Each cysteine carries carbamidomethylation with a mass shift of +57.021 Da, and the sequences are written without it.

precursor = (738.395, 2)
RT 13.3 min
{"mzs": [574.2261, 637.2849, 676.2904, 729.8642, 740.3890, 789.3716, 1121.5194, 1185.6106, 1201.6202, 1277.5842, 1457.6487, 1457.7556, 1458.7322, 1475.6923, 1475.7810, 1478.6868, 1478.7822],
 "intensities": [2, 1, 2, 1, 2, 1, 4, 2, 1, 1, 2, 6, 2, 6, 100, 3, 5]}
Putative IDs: {"QYRPDIISEVQK": "60%"}
Measured neutral mass: 1474.775 Da
What each peak is: 1201.62 b10, 1475.78 precursor

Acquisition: Species: Saccharomyces cerevisiae. Sample details: strain: BY4741; material: isolated vacuoles; genotype: vps35 deletion; time: stationary phase. Peptides were generated by digestion with trypsin. Spectra were acquired on timsTOF Pro.